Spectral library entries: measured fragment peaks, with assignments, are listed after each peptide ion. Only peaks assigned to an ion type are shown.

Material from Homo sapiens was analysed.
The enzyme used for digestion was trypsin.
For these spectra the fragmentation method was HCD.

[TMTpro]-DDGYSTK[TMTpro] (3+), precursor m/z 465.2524
136.075:1.000 [Imm-Y]
592.288:0.618 [b3]
451.318:0.381 [y1]
535.266:0.266 [b2]
552.366:0.153 [y2]
727.355:0.143 [a4]
755.350:0.135 [b4]
639.397:0.119 [y3]
420.240:0.084 [b1]
305.213:0.077 [cleaved tag]
824.371:0.051 [b5-H2O]
161.092:0.043 [int(ST-CO)]
189.087:0.030 [int(ST)]
171.076:0.029 [int(ST-H2O)]
564.293:0.027 [a3]
276.687:0.024 [y2 2+]
311.198:0.018 [y3-H2O 2+]
842.385:0.016 [b5]
534.356:0.012 [y2-H2O]
How sure: very high

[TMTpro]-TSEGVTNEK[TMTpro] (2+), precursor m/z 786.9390
778.424:1.000 [b5]
795.450:0.835 [y4]
451.318:0.658 [y1]
679.355:0.638 [b4]
406.260:0.550 [b1]
777.932:0.543 [prec-H2O 2+]
1122.555:0.542 [b8]
622.334:0.540 [b3]
951.537:0.498 [y6]
1167.615:0.472 [y8]
694.403:0.432 [y3]
305.213:0.430 [cleaved tag]
879.471:0.398 [b6]
580.360:0.345 [y2]
750.429:0.331 [a5]
993.514:0.323 [b7]
493.292:0.249 [b2]
594.339:0.247 [a3]
894.516:0.164 [y5]
1080.582:0.156 [y7]
378.266:0.106 [a1]
604.323:0.092 [b3-H2O]
1094.560:0.090 [a8]
465.297:0.073 [a2]
677.376:0.070 [y3-NH3]
861.462:0.062 [b6-H2O]
274.102:0.061 [int(SEG)]
562.350:0.050 [y2-H2O]
258.144:0.048 [int(GVT)]
1062.569:0.045 [y7-H2O]
965.514:0.043 [a7]
975.506:0.042 [b7-H2O]
How sure: very high

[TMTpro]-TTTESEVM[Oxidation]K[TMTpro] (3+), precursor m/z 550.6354
451.318:1.000 [y1]
534.355:0.809 [y2-CH4SO]
598.354:0.611 [y2]
737.398:0.582 [b4]
953.471:0.569 [b6]
305.213:0.376 [cleaved tag]
806.419:0.365 [b5-H2O]
608.356:0.354 [b3]
824.430:0.323 [b5]
507.309:0.313 [b2]
590.345:0.298 [b3-H2O]
199.071:0.273 [int(ES-H2O)]
267.681:0.273 [y2-CH4SO 2+]
406.261:0.272 [b1]
217.081:0.206 [int(ES)]
633.423:0.192 [y3-CH4SO]
489.298:0.162 [b2-H2O]
935.461:0.162 [b6-H2O]
697.421:0.148 [y3]
925.477:0.139 [a6]
709.403:0.126 [a4]
299.681:0.108 [y2 2+]
719.388:0.096 [b4-H2O]
189.087:0.087 [int(ES-CO)]
317.215:0.080 [y3-CH4SO 2+]
580.364:0.069 [a3]
796.435:0.060 [a5]
349.215:0.060 [y3 2+]
378.267:0.046 [a1]
479.314:0.038 [a2]
1052.539:0.037 [b7]
How sure: very high

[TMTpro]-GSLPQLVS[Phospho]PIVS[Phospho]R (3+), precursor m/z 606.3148
562.350:1.000 [b3]
449.267:0.489 [b2]
553.344:0.369 [y5-H3PO4]
787.461:0.353 [b5]
226.118:0.327 [int(PQ)]
534.355:0.241 [a3]
343.208:0.119 [y3-H3PO4]
421.272:0.090 [a2]
544.340:0.088 [b3-H2O]
456.291:0.077 [y4-H3PO4]
759.466:0.069 [a5]
720.341:0.068 [y6-H3PO4]
362.235:0.064 [b1]
244.140:0.056 [y2-H3PO4]
431.256:0.056 [b2-H2O]
198.124:0.054 [int(PQ-CO)]
651.320:0.049 [y5]
900.544:0.046 [b6]
339.202:0.038 [int(LPQ)]
277.176:0.036 [y5-H3PO4 2+]
175.119:0.035 [y1]
183.149:0.034 [int(LP-CO)]
819.411:0.030 [y7-H3PO4]
211.144:0.022 [int(LP)]
932.492:0.020 [y8-H3PO4]
872.551:0.019 [a6]
342.116:0.018 [y2]
305.213:0.013 [cleaved tag]
How sure: very high